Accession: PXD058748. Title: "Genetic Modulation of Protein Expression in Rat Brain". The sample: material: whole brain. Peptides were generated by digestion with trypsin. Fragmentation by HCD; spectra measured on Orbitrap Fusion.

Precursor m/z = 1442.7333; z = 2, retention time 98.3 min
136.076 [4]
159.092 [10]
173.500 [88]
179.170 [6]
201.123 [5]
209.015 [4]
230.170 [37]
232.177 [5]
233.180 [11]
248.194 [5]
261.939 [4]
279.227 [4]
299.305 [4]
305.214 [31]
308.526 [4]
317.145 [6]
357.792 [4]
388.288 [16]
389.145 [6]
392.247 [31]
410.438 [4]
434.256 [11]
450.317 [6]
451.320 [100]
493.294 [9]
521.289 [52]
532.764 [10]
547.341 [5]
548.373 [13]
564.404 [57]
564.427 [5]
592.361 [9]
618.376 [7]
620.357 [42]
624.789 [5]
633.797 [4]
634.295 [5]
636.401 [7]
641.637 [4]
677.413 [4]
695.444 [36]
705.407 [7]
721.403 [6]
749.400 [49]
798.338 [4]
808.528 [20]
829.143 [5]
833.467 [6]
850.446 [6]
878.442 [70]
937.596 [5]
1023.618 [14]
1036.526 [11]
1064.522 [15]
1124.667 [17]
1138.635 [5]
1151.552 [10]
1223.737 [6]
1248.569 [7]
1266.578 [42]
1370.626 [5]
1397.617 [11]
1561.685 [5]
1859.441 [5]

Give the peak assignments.
136.076 imm(Y), 159.092 imm(W), 201.123 int TV, 305.214 intact tag, 317.145 int TSQ, 389.145 int WSD, 392.247 b1, 451.320 y1, 493.294 a2, 521.289 b2, 564.404 y2, 592.361 a3, 620.357 b3, 695.444 y3, 721.403 a4, 749.400 b4, 808.528 y4, 850.446 a5, 878.442 b5, 1023.618 y6, 1036.526 a6, 1064.522 b6, 1124.667 y7, 1151.552 b7, 1223.737 y8, 1248.569 b8-H2O, 1266.578 b8, 1397.617 b9

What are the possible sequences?
  [TMTpro]-SEVEEWSDMYTVTSQLMLK[TMTpro]: 99%

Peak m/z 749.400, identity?
At m/z 749.400: b4, corresponding to the first 4 residues (SEVE), charge 1+.

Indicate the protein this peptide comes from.
Cell adhesion molecule 1 (Cadm1, Q6AYP5), residues 193 to 211.

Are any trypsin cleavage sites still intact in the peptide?
Zero.